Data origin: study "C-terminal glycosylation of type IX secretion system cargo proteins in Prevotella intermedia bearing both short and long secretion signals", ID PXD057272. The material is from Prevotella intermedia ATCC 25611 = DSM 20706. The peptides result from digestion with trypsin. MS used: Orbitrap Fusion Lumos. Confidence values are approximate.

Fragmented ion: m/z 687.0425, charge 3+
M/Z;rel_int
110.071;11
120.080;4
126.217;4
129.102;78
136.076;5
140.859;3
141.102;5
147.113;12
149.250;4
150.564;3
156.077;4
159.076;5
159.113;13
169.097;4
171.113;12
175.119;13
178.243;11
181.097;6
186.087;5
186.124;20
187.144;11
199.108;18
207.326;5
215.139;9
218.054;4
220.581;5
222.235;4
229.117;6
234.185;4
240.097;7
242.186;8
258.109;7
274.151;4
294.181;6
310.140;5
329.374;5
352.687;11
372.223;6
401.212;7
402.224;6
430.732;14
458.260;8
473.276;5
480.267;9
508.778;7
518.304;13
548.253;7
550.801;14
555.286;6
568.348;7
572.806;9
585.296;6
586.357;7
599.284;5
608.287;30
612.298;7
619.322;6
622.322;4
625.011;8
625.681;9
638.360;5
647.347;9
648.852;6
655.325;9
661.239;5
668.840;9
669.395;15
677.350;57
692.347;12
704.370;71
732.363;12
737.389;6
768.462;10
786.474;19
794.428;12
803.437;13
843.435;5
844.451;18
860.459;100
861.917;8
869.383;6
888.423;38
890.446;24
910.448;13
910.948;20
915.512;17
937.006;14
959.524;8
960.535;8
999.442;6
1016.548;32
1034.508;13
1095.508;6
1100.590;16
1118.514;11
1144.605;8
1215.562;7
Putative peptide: SVK[Carbamidomethyl]TITVEQGVGVGETNRK (prob. 90%)
Chemical formula: C86H151N27O31
Calculated mass: 2058.1069 Da
Precursor error: -0.6 ppm
Intensity explained: 54%
Backbone bonds with an ion: 14 of 18
Precursor neutral mass: 2058.106 Da
Residues the ladder does not order: S1-V2, T6-V7, T16-R18
Peak identities:
mz,ion
860.459,y8
129.102,y1-H2O
704.370,y6
1016.548,y10
786.474,b7
844.451,y16^2
915.512,b8
1100.590,b10
669.395,b6-H2O
937.006,y17^2
550.801,b10^2
430.732,y8^2
518.304,y4
803.437,y7
159.113,a2
147.113,y1
352.687,y6^2
187.144,int TI-CO
768.462,b7-H2O
647.347,y5
480.267,y9^2
572.806,y11^2
215.139,int TI
458.260,b8^2
960.535,y9 13C
1144.605,y11
625.011,y17^3
959.524,y9
258.109,int EQ
508.778,y10^2
586.357,b5
240.097,int EQ-H2O
568.348,b5-H2O
229.117,int VE
737.389,y14^2
402.224,y7^2
372.223,b3
473.276,b4
843.435,y8-NH3
186.087,int QG
169.097,b2-H2O